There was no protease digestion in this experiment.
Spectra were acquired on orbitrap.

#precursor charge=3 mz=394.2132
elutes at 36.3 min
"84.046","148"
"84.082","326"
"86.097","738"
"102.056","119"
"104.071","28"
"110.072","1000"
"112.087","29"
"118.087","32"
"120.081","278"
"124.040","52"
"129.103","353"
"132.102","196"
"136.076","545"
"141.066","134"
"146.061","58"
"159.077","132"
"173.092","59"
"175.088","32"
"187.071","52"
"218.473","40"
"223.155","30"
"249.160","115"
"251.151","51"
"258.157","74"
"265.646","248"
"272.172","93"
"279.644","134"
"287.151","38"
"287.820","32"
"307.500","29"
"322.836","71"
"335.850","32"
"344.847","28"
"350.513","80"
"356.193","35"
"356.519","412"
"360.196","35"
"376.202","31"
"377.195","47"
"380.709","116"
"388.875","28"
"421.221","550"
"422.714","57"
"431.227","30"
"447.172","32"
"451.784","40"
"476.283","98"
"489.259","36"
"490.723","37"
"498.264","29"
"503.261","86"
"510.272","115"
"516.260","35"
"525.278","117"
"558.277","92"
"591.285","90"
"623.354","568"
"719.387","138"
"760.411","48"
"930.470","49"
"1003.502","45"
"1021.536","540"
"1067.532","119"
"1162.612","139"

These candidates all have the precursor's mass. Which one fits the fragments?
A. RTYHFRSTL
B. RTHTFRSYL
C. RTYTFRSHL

A - RTYHFRSTL. Count of matched b and y ions: 10 for A, 3 for B and 7 for C.

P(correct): 99%
Annotation: 86.10 imm. L/I, 110.07 imm. H, 112.09 imm. R-17, 120.08 imm. F, 132.10 y1, 136.08 imm. Y, 258.16 b2, 279.64 b4^2+, 380.71 y6^2+, 421.22 b3, 422.71 b6-17^2+, 431.23 b6^2+, 476.28 y4, 516.26 b8-18^2+, 558.28 b4, 623.35 y5, 760.41 y6, 930.47 b7-18